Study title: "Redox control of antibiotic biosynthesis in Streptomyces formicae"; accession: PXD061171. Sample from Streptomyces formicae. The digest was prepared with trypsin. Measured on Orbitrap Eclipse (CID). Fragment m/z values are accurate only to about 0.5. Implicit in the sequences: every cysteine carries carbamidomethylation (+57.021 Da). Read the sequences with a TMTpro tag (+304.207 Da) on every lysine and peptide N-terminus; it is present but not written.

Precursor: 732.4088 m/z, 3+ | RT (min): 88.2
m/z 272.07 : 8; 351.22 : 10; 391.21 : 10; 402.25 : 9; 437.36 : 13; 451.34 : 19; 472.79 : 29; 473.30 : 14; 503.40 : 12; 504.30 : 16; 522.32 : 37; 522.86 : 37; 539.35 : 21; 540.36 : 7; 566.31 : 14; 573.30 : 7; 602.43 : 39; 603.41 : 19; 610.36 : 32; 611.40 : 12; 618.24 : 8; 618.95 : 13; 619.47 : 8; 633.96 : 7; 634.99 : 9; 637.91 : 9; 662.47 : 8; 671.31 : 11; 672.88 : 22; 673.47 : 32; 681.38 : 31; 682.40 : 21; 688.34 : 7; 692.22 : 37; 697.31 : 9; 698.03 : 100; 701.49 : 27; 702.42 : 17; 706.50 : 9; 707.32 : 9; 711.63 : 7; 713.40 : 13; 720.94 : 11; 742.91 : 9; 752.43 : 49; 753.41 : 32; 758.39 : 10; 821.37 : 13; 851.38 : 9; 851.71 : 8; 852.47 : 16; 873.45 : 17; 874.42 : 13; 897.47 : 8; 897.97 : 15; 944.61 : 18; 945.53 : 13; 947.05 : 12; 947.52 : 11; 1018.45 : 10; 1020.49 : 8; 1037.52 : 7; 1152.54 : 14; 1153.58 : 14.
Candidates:
1. VVVVGDAVDDAVAAAHVGAR	0.99
PTMs: only the fixed ones
Chemical formula: C89[13C]7H160N26[15N]2O30
Theoretical neutral mass: 2194.2031 Da
Cleavages seen: 14 of 19
From protein: Putative phosphatase (KY5_3166c, A0A291Q9S3)
Annotation: 402.25 y4, 539.35 y5, 610.36 y6, 681.38 y7, 752.43 y8, 851.38 y9, 1037.52 y11, 1152.54 y12, 503.40 b2, 602.43 b3, 701.49 b4, 873.45 b6, 944.61 b7, 672.88 b11^2, 897.97 b16^2, 947.05 b17^2, 1020.49 y11-NH3, 713.40 b12-H2O^2, 522.32 y5-NH3 or b8^2, 758.39 b13^2 or b5, 540.36 y5 iso1, 603.41 b3 iso1, 611.40 y6 iso1, 945.53 b7 iso1